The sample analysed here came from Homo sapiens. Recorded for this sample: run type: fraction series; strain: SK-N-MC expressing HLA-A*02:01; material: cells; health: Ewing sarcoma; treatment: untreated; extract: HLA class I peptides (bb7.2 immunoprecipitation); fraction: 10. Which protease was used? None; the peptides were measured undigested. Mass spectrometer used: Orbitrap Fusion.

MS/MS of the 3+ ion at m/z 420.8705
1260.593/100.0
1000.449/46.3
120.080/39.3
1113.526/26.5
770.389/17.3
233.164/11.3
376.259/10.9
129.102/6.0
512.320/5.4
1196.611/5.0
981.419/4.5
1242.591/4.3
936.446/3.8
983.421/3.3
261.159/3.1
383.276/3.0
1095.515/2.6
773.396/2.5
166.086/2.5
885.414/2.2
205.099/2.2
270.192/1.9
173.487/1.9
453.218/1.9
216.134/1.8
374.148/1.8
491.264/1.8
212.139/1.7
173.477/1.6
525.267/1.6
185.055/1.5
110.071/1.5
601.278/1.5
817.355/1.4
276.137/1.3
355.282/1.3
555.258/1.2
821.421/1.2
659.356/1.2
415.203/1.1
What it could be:
1) FLDDSKM[Oxidation]KNF, very strong
Mods: oxidation on M7
Chemical formula: C56H85N13O18S
Explained intensity: 80%
Bond coverage: 6 of 9
Taxon: Homo sapiens
Precursor neutral mass: 1259.590 Da
Identified fragments:
1260.593/100.0 parent
1000.449/46.3 y8
120.080/39.3 imm F
1113.526/26.5 y9
770.389/17.3 y6
233.164/11.3 a2
376.259/10.9 n/a
129.102/6.0 n/a
512.320/5.4 n/a
1196.611/5.0 n/a
981.419/4.5 n/a
1242.591/4.3 n/a
936.446/3.8 y8-CH4SO
983.421/3.3 y8-NH3
261.159/3.1 b2
383.276/3.0 n/a
1095.515/2.6 b9
773.396/2.5 n/a
166.086/2.5 y1
885.414/2.2 y7
205.099/2.2 n/a
270.192/1.9 n/a
173.487/1.9 n/a
453.218/1.9 n/a
216.134/1.8 int. SK
374.148/1.8 n/a
491.264/1.8 y4-CH4SO
212.139/1.7 n/a
173.477/1.6 n/a
525.267/1.6 n/a
185.055/1.5 n/a
110.071/1.5 n/a
601.278/1.5 n/a
817.355/1.4 n/a
276.137/1.3 int. KM[Oxidation]
355.282/1.3 n/a
555.258/1.2 y4
821.421/1.2 y7-CH4SO
659.356/1.2 n/a
415.203/1.1 n/a